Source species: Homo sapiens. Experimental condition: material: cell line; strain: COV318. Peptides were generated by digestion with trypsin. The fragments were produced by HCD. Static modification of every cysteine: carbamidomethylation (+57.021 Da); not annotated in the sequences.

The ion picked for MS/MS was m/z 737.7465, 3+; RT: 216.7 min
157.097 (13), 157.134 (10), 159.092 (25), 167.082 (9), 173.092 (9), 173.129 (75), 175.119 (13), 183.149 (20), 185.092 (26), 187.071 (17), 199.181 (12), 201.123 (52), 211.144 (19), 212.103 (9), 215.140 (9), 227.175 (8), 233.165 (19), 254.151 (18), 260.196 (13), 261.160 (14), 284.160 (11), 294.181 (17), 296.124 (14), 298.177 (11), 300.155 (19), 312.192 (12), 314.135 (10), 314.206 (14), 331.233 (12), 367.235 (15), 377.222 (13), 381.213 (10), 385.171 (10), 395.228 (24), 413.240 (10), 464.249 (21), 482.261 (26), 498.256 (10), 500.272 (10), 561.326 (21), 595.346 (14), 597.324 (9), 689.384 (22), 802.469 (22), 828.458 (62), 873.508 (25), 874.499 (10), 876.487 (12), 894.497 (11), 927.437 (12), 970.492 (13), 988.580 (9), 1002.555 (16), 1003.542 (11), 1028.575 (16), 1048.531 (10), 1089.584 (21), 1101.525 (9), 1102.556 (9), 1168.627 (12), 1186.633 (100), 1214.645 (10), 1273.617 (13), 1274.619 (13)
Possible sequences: {"EGIISPLTTLPSEALQTEAIK": 0.99}
Precursor mass error: +5.9 ppm; Bonds covered: 14 of 20; Protein: Pleckstrin homology domain-containing family H member 2 (PLEKHH2, Q8IVE3)
Peak identities: 1186.633 y11+, 482.261 b5-H2O+, 873.508 y8+, 395.228 b4-H2O+, 689.384 y6+, 802.469 y7+, 561.326 y5+, 1089.584 y10+, 300.155 b3+, 294.181 internal PLT-H2O, 187.071 b2+, 1002.555 y9+, 314.206 y3-NH3+, 296.124 internal PSE-H2O, 260.196 y2+, 312.192 internal PLT, 1168.627 y11-H2O+, 331.233 y3+, 894.497 b9-H2O+, 298.177 internal ISP, 385.171 internal PSEA, 314.135 internal PSE, 500.272 b5+, 413.240 b4+, 498.256 internal PSEAL, 597.324 b6+